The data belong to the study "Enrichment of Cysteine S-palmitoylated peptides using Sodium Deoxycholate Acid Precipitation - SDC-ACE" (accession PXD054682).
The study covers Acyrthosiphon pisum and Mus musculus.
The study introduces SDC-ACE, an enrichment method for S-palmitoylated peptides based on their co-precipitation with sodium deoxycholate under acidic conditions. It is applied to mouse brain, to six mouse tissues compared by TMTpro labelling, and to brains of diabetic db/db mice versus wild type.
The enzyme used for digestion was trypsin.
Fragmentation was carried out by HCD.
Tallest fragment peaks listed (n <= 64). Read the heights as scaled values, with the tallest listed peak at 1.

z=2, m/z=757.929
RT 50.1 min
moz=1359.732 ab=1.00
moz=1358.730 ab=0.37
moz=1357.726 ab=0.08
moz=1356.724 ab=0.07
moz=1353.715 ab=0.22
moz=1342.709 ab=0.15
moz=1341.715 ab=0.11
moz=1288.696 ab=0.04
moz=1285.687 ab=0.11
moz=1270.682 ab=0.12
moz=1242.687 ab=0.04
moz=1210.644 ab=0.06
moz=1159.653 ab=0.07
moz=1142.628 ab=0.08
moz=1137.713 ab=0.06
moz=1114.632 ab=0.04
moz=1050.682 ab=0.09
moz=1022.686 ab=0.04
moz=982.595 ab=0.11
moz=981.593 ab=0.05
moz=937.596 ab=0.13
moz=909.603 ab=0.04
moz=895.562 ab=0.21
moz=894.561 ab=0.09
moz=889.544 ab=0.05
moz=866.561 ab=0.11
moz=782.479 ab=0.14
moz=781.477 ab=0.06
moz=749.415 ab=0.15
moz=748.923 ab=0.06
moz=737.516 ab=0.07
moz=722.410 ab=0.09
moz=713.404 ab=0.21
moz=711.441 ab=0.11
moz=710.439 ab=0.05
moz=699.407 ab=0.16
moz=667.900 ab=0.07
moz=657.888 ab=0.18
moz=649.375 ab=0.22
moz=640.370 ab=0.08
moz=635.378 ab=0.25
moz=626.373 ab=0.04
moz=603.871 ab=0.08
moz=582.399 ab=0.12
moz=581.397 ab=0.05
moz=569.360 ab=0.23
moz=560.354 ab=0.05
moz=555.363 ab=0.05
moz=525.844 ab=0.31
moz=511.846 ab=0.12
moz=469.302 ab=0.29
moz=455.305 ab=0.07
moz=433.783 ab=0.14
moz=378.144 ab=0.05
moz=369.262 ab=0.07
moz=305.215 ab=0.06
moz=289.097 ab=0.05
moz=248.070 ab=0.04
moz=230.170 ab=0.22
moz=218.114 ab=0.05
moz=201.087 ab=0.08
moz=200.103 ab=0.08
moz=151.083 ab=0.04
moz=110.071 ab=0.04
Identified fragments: y_2+ +QA = 218.114; y_3+ +C[Carbamidomethyl] = 378.144; b_1+ +[TMTpro]-K[TMTpro] = 737.516; b_2+ +E = 866.561; b_3+ +A = 937.596; b_4+ +L = 1050.682; b_4++ = 525.844; b_5+ +S = 1137.713; b_5++ = 569.360; b_6++ +C[Carbamidomethyl] = 649.375; b_7++ +Q = 713.404; y_2-H2O+ = 200.103; y_2-NH3+ = 201.087; b_5-H2O++ = 560.354; b_6-H2O++ = 640.370; a_3+ = 909.603; a_4+ = 1022.686; prec-H2O++ = 748.923; prec-NH3++ = 749.415; whole tag = 305.215
Proposed peptide: [TMTpro]-K[TMTpro]EALSC[Carbamidomethyl]QA (confidence 0.99)
Modified residues: a TMTpro tag on the N-terminus, a TMTpro tag on K1 and carbamidomethylation on C6
Calculated monoisotopic mass: 1513.8420 Da
Share of listed intensity explained: 28%
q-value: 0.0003
Observed mass: 1513.843 Da
Stretches of unproven order: none